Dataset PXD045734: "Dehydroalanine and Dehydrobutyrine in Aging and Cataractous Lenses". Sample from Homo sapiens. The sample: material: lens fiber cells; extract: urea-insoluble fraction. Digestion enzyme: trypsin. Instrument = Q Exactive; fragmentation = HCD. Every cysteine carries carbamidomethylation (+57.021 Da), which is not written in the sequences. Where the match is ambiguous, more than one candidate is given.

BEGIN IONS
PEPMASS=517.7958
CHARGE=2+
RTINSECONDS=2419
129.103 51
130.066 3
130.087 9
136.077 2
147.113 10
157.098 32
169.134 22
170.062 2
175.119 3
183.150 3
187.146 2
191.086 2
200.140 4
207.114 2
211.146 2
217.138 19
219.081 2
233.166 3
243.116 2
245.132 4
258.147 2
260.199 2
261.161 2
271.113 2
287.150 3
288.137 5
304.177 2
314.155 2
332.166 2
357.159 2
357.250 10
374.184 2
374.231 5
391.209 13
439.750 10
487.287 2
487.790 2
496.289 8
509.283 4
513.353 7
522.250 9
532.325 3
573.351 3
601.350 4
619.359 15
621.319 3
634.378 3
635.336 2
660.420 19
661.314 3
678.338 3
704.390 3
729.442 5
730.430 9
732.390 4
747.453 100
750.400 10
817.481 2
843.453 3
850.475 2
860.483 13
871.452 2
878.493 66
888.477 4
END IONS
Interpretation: (carb)-LMSFRPIK
Match confidence: moderate
Matched peaks: 747.453 y6, 878.493 y7, 129.103 a1, 157.098 b1, 660.420 y5, 391.209 int. SFR, 860.483 y7-H2O, 439.750 y7^2, 147.113 y1, 357.250 y3, 130.087 y1-NH3, 522.250 int. MSFR, 730.430 y6-NH3, 513.353 y4, 374.231 y6^2, 288.137 b2, 729.442 y6-H2O, 509.283 parent-NH3^2, 888.477 b7, 678.338 b5, 183.150 int. PI-CO, 661.314 b5-NH3, 357.159 b3-H2O, 871.452 b7-NH3, 304.177 int. FR, 211.146 int. PI, 191.086 int. MS-CO, 219.081 int. MS, 260.199 y2